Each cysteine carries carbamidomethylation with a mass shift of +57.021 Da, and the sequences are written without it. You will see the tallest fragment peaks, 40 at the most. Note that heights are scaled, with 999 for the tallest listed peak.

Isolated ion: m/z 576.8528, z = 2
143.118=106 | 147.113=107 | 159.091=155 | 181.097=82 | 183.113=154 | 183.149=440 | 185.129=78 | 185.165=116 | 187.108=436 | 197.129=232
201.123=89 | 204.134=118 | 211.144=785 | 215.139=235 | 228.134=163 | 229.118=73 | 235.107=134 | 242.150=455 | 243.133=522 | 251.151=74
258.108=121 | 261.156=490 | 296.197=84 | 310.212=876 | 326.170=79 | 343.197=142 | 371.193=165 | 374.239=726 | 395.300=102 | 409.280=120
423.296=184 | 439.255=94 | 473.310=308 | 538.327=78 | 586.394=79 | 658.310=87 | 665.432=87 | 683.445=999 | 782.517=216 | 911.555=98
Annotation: 147.113 is y1 | 204.134 is y2 | 261.156 is y3 | 374.239 is y4 | 473.310 is y5 | 586.394 is y6 | 683.445 is y7 | 782.517 is y8 | 911.555 is y9 | 242.150 is b3 | 371.193 is b4 | 187.108 is y2-NH3 | 343.197 is a4 | 183.149 is internal PL-CO | 185.129 is internal AL | 197.129 is internal VP | 201.123 is internal EV-CO | 211.144 is internal PL | 215.139 is internal LE-CO | 228.134 is internal IGG | 229.118 is internal EV | 243.133 is internal LE | 310.212 is internal VPL | 326.170 is internal EVP | 409.280 is internal VPLV | 423.296 is internal PLVI | 439.255 is internal LEVP
Likeliest peptide: GALEVPLVIGGK [99%]
Elemental formula: C53H93N13O15
Theoretical neutral mass: 1151.6914 Da
Backbone bonds with an ion: 9 of 11
Source protein: Multifunctional fusion protein (MMYC01_202841, A0A175W9Z4)
Protein positions: 79-90
Organism: Madurella mycetomatis
Measured neutral mass: 1151.691 Da
Stretches of unproven order: G1-L3

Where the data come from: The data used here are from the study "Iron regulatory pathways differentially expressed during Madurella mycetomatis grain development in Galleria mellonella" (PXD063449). In terms of species, the sample is from Madurella mycetomatis. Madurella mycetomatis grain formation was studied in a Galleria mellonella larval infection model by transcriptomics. Conditions of this sample: strain: MM55; material: mycelia; treatment: iron limitation; time: 7 days; medium: iron-deplete yeast nitrogen base with glucose and glutamine, pH 6.5; extract: SDS lysate, FASP tryptic digest. Proteins were cut into peptides with trypsin. Mass spectrometer: Q Exactive. Fragmentation method: HCD.